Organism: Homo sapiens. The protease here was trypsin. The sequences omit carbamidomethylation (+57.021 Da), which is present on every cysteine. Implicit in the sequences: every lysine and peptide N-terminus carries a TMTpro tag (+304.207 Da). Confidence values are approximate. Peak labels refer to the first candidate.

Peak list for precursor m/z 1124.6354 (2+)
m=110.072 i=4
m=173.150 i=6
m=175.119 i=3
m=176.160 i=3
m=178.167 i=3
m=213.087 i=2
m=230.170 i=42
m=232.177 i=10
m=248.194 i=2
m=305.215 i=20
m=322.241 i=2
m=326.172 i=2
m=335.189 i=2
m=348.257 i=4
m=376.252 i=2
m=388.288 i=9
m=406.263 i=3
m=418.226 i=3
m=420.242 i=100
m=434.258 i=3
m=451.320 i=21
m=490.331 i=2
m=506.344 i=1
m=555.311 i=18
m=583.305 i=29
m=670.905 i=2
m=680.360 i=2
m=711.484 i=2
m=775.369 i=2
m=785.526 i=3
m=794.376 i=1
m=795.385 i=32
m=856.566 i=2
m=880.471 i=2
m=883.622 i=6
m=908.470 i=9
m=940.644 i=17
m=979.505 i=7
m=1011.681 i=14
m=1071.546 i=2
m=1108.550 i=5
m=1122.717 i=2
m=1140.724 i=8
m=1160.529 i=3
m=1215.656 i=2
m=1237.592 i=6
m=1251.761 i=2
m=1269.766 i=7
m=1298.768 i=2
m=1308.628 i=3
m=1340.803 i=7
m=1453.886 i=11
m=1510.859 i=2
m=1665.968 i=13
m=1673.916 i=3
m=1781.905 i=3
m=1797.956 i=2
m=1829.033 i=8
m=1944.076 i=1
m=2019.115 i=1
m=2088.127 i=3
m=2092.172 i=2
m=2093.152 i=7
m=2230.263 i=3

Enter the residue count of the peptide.
12 residues in total.

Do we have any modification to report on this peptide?
None to report.

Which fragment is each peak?
y1 +K: 451.320
y2 +K: 883.622
y3 +G: 940.644
y4 +A: 1011.681
y5 +E: 1140.724
y6 +E: 1269.766
y7 +A: 1340.803
y7^2+: 670.905
y8 +L: 1453.886
y10 +PD: 1665.968
y11 +Y: 1829.033
b1 +D: 420.242
b2 +Y: 583.305
b3 +P: 680.360
b4 +D: 795.385
b5 +L: 908.470
b6 +A: 979.505
b7 +E: 1108.550
b8 +E: 1237.592
b9 +A: 1308.628
b11 +GK: 1797.956
y5-H2O: 1122.717
y6-H2O: 1251.761
a2: 555.311
a5: 880.471
PD internal: 213.087
PDL internal: 326.172
GK internal: 490.331
cleaved tag: 305.215

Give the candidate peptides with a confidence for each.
{"DYPDLAEEAGKK": 0.99}

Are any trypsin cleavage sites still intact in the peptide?
1 missed, following K11.

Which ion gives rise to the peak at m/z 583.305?
The ion observed at m/z 583.305 is b2. It represents the first 2 residues (DY), charge 1+.

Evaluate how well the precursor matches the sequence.
Calculated m/z 1124.6357 implies an error of -0.3 ppm.

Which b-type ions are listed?
b1, b2, b3, b4, b5, b6, b7, b8, b9 and b11.